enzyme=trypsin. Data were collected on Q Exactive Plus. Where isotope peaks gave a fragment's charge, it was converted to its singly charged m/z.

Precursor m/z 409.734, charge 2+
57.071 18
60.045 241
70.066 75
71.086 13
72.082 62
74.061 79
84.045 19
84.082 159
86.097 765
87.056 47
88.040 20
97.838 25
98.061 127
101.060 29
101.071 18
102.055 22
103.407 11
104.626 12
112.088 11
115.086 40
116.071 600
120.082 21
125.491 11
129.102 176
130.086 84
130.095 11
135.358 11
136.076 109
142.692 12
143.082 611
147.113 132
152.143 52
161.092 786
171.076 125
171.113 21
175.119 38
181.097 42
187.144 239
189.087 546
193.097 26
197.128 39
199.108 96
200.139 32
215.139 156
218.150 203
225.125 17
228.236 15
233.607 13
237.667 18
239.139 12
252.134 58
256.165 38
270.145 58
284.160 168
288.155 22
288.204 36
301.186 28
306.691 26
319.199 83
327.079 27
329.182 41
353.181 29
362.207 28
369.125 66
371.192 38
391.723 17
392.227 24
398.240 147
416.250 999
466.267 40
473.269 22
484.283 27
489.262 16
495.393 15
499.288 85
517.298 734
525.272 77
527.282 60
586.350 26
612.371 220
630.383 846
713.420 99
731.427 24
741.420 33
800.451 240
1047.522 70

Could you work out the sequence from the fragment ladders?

The precursor has m/z 409.734 and charge 2+, which gives a neutral mass of 817.453 Da.

We read the y series from the C-terminus, starting from water plus a proton (19.018):
y1 147.113: +128.095 = K
y2 218.150: +71.037 = A
y3 319.199: +101.049 = T
y4 416.250: +97.051 = P
y5 517.298: +101.048 = T
y6 630.383: +113.085 = L/I
y7 731.427: +101.044 = T
Step from the final y ion to the whole peptide (MH+): 87.03 = S

STLTPTAK is the matched peptide, and its calculated mass is 817.455 Da. The ladders do not distinguish L from I.

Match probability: 99%
Ions assigned: y4+ 416.25 | y6+ 630.38 | a2+ 161.09 | immonium L/I 86.10 | y5+ 517.30 | b2+ 189.09 | a1+ 60.05 | internal TL-CO 187.14 | y6-H2O+ 612.37 | y2+ 218.15 | y1-H2O+ 129.10 | b3-H2O+ 284.16 | immonium K-NH3 84.08 | internal TL 215.14 | y4-H2O+ 398.24 | y1+ 147.11 | b2-H2O+ 171.08 | y7-H2O+ 713.42 | internal TP 199.11 | y5-H2O+ 499.29 | y1-NH3+ 130.09 | y3+ 319.20 | immonium T 74.06 | immonium P 70.07 | internal PTA-H2O 252.13 | internal PTA 270.15 | internal TP-H2O 181.10 | internal TL-H2O 197.13 | internal TPTA 371.19 | y2-H2O+ 200.14 | y3-H2O+ 301.19 | y6-H2O++ 306.69 | y7+ 731.43 | internal TP-CO 171.11